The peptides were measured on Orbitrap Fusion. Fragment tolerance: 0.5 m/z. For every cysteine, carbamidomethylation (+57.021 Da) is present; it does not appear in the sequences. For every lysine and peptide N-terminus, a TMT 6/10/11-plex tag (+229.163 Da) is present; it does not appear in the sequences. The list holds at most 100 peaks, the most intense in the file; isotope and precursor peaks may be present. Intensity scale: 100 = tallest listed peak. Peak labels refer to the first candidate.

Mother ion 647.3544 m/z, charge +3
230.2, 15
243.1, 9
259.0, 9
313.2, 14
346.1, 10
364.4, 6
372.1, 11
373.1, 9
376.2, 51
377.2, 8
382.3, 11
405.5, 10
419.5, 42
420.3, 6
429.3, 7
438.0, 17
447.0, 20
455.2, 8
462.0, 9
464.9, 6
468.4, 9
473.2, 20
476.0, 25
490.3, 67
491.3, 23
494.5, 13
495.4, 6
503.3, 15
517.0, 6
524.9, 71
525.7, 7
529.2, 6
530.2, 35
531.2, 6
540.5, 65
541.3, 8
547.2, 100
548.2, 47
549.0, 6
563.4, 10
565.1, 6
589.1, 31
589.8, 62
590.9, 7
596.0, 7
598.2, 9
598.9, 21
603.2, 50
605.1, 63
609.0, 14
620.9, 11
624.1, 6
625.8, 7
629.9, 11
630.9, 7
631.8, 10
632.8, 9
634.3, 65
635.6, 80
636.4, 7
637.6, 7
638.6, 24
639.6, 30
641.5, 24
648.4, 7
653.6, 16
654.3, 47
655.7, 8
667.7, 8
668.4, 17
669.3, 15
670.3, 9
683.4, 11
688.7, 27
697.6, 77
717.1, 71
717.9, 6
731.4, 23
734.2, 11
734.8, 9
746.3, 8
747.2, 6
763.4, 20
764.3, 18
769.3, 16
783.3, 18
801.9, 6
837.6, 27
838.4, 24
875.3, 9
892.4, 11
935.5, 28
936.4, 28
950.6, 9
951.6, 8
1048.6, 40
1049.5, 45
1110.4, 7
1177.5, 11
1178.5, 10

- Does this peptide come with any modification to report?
  Yes, this peptide carries phosphorylation on S5.

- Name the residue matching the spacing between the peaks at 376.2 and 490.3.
  The two peaks differ by 114.1; this matches asparagine (N), residue mass 114.0.

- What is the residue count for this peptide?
  It contains 13 residues.

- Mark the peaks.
  376.2 y1 +K, 490.3 y2 +N, 547.2 y3 +G, 634.3 y4 +S, 763.4 y5 +E, 382.3 y5^2, 892.4 y6 +E, 447.0 y6^2, 503.3 y7^2 +I, 935.5 b6, 468.4 b6^2, 1048.6 b7 +I, 524.9 b7^2, 1177.5 b8 +E, 589.8 b8^2, 654.3 b9^2 +E, 697.6 b10^2 +S, 473.2 y2-17, 530.2 y3-17, 746.3 y5-17, 419.5 b6-98^2, 950.6 b7-98, 476.0 b7-98^2, 540.5 b8-98^2, 605.1 b9-98^2, 377.2 y1 13C, 491.3 y2 13C, 531.2 y3-17 13C, 548.2 y3 13C, 1178.5 b8 13C

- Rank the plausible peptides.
  #1 ILNVS(ph)VIEESGNK, probability 0.99